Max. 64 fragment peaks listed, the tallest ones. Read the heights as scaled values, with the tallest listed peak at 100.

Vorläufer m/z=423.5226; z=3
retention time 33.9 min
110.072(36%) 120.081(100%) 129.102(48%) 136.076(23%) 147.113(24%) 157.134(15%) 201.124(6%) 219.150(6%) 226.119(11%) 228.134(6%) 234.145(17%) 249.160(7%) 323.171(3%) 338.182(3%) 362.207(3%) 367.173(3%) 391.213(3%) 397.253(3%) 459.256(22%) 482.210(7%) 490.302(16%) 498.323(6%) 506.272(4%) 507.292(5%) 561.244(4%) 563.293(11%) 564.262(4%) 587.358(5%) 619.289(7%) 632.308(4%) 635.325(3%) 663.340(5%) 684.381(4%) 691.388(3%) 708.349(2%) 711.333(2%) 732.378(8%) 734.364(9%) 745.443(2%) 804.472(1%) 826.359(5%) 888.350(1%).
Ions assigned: 147.11 [y(1)] | 234.15 [y(2)] | 564.26 [y(5)] | 711.33 [y(6)] | 826.36 [y(7)] | 482.21 [y(8)²⁺] | 561.24 [y(10)²⁺] | 129.10 [y(1)-H2O] | 110.07 [H immonium] | 120.08 [F immonium]
Proposed peptide: FSAHDFTNDSK
Probability: 99%
PTMs: none
Elemental formula: C55H77N15O20
Monoisotopic mass: 1267.5469 Da
Precursor mass error: -0.8 ppm
Matched intensity: 54%
Bond coverage: 7 of 10
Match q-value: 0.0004
From protein: RecQ-mediated genome instability protein 1 (Rmi1, Q9D4G9)
Protein positions: 401-411
Protein's organism: Mus musculus

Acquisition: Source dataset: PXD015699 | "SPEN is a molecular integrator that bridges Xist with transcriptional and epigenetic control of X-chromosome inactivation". In terms of species, the sample is from Mus musculus. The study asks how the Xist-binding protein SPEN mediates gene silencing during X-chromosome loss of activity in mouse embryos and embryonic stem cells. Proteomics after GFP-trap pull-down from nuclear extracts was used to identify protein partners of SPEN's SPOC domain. The sample: material: nuclear extract; extract: GFP-trap immunoprecipitate. For digestion, trypsin was used. Acquisition: HCD on Q Exactive HF-X.